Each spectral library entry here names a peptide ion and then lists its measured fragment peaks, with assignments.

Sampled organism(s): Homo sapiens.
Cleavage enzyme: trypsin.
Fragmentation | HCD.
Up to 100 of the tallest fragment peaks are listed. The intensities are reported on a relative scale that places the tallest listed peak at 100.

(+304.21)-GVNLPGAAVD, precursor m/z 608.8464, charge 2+
110.071 3
143.117 11 internal AV-CO
155.081 34 internal PG
171.113 6 internal AV
175.118 2
198.123 6
200.102 1 internal GAA
226.118 38 internal PGA
230.171 2
233.113 9 y2
233.181 1
263.138 2
268.165 3 internal LPG
269.160 8
288.178 6
297.155 22 internal PGAA
305.214 2 whole tag
322.209 3
344.720 15
362.237 6 b1
368.228 3
370.734 2
384.733 1
393.247 5
396.224 3 internal PGAAV
413.243 4
421.757 9
433.311 2 a2
451.322 2
461.305 12 b2
529.260 3 y6
547.352 4 a3
574.343 2
575.347 98 b3
660.436 21 a4
671.407 2 b4-NH3
687.427 2
688.431 100 b4
825.478 2 b6-NH3
842.504 12 b6
885.547 4 a7
913.543 8 b7
984.581 4 b8
1056.661 3
1058.523 1
1059.527 3
1059.654 1
1060.531 4
1060.659 2
1062.667 2
Confidence: very high

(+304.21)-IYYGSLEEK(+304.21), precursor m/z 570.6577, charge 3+
110.071 2
117.066 1 internal GS-CO
119.049 1
120.081 2
136.075 85 imm(Y)
136.083 1
145.060 2 internal GS
155.118 3
167.081 2
173.128 12 internal SL-CO
175.119 3
194.647 2
195.076 4
201.123 3 internal SL
212.139 6
213.087 3
215.139 6 internal LE-CO
221.092 3 internal YG
226.164 3 y1^2
227.745 1
230.170 7
231.097 3 internal EE-CO
232.178 2
233.180 4
240.134 2 internal GSL-H2O
241.082 7 internal EE-H2O
243.134 8 internal LE
251.205 1
258.144 1 internal GSL
259.092 2 internal EE
273.086 1
281.681 6 y2-H2O^2
290.113 8 internal YGS-H2O
291.185 1
299.139 2
305.215 17 whole tag
308.123 1 internal YGS
337.197 1
346.202 1 y3-H2O^2
369.172 1
372.716 3
388.289 4
390.304 13 a1
401.226 1
401.727 2
418.299 55 b1
421.740 1
435.736 2
450.316 1
451.320 62 y1
461.302 1
478.283 2
478.783 4
508.341 1
553.319 11
553.367 5 a2
561.837 1
562.353 12 y2-H2O
578.314 1
580.362 52 y2
581.362 100 b2
604.308 2
627.377 2
673.385 2
691.395 11 y3-H2O
693.393 1
709.405 30 y3
716.429 6 a3
744.424 18 b3
801.445 27 b4
822.489 2 y4
823.491 2
860.481 10 a5
870.468 32 b5-H2O
871.579 1
888.477 27 b5
889.480 30 b5+i
910.519 1
967.544 1
973.568 1 a6
974.571 2
983.555 3 b6-H2O
984.557 3 b6-H2O+i
1001.562 1 b6
1002.567 2
Confidence: very high

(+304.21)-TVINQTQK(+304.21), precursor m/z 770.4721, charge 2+
110.071 100
113.463 4
136.076 5
143.117 4
145.060 5
146.539 4
156.934 4
158.092 9
175.118 24
179.171 6
209.104 8
227.103 7
227.747 13
227.761 9
229.129 8
230.114 6
230.171 36
232.178 11
233.181 19
243.108 4
246.156 83
305.215 40 whole tag
321.211 13
348.260 6
376.291 5
378.270 6 a1
388.288 10
392.249 13
404.284 16
406.262 44 b1
451.322 48 y1
461.305 6
477.338 8 a2
487.322 7 b2-H2O
505.332 61 b2
508.343 8
539.316 11
550.298 12
562.301 7
562.352 10 y2-NH3
579.379 24 y2
590.420 7 a3
607.320 26
610.353 29
618.417 35 b3
623.598 4
662.416 4 y3-H2O
680.429 28 y3
681.384 23
693.315 6
706.375 5
706.442 27
732.458 27 b4
742.384 21
743.283 5
749.484 9
761.292 10
761.963 13 p-NH3^2
763.330 5
780.345 14
791.456 7 y4-NH3
796.415 12
808.487 12 y4
832.523 9 a5
853.438 41
860.517 22 b5
892.379 7
905.505 8 y5-NH3
909.386 7
910.391 8
917.549 5
922.527 31 y5
961.567 11 b6
966.523 19
988.431 6
989.421 6
1006.441 77
1035.610 15 y6
1046.568 6
1067.587 6
1094.589 9
1095.585 10
1107.638 5
1134.681 11 y7
1143.505 9
1215.539 8
1235.723 8
1310.776 5
1361.777 8
1365.787 7
1366.815 7
1367.792 7
1377.801 14
1378.819 33
1379.812 44
1382.838 22
1383.804 19
1384.833 23
Confidence: very high